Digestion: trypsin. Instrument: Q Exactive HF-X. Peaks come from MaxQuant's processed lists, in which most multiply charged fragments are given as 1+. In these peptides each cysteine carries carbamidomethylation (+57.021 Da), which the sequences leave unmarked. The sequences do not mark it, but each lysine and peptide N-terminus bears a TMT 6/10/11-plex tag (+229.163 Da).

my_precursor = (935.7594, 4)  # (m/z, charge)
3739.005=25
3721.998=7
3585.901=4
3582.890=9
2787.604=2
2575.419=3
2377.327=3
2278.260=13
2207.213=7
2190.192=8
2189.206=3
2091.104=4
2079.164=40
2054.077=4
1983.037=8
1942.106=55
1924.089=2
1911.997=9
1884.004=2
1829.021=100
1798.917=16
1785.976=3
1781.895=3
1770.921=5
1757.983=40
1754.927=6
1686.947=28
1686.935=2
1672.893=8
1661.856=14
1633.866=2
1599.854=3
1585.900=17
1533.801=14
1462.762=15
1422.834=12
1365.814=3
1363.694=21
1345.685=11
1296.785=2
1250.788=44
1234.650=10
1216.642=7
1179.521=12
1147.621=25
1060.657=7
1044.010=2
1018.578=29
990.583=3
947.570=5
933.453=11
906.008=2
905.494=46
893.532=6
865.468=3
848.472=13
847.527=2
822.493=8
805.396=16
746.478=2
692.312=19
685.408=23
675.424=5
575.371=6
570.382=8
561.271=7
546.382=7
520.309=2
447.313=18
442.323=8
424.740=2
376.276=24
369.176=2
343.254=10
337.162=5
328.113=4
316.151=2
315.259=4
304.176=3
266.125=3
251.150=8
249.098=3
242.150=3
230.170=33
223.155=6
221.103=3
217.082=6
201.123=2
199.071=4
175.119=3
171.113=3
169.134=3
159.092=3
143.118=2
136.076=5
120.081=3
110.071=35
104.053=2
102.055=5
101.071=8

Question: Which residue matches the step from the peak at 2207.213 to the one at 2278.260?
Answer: The interval measures 71.047 and matches alanine (A), residue mass 71.037.

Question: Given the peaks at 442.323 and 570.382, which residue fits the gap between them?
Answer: Gap of 128.059 observed, consistent with residue mass 128.059 for glutamine (Q).

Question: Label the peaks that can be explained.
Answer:
m/z 1829.02: y13
m/z 1942.11: y14
m/z 905.49: b6
m/z 1250.79: y7
m/z 2079.16: y15
m/z 1757.98: y12
m/z 110.07: H immonium
m/z 230.17: tag ion
m/z 1018.58: b7
m/z 1686.95: y11
m/z 1147.62: b8
m/z 376.28: y1
m/z 685.41: b4
m/z 1363.69: b10
m/z 447.31: y2
m/z 1585.90: y10
m/z 1798.92: b14
m/z 1462.76: b11
m/z 1533.80: b12
m/z 1661.86: b13
m/z 848.47: b5
m/z 2278.26: y17
m/z 1422.83: y9
m/z 1345.69: b10-H2O
m/z 343.25: b1
m/z 1234.65: b9
m/z 1912.00: b15
m/z 101.07: Q immonium
m/z 822.49: y5
m/z 570.38: b3
m/z 442.32: b2
m/z 1983.04: b16
m/z 2190.19: y16-NH3
m/z 251.15: internal HL
m/z 1216.64: b9-H2O
m/z 546.38: y3
m/z 2207.21: y16
m/z 223.16: internal HL-CO
m/z 217.08: internal ES
m/z 893.53: y6
m/z 337.16: internal AQH
m/z 102.06: E immonium
m/z 1770.92: a14
m/z 136.08: Y immonium
m/z 675.42: y4
m/z 199.07: internal ES-H2O
m/z 2054.08: b17
m/z 315.26: a1
m/z 171.11: internal GL
m/z 120.08: F immonium
m/z 1781.90: b14-NH3
m/z 2377.33: y18
m/z 266.13: internal QH
m/z 2189.21: y16-H2O
m/z 990.58: a7
m/z 1365.81: y8
m/z 1924.09: y14-H2O
m/z 316.15: internal SEV
m/z 906.01: y13-H2O 2+
m/z 1884.00: a15
m/z 143.12: internal GL-CO
m/z 1633.87: a13

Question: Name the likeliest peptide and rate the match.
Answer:
1. LVQDYGLESEVAQHLAATYGDKAFEVAK: 0.99

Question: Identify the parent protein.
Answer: Glycerol-3-phosphate dehydrogenase, mitochondrial (GPD2, P43304), residues 483 to 510.

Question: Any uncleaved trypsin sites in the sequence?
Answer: Missed cleavage count: 1; located after K22.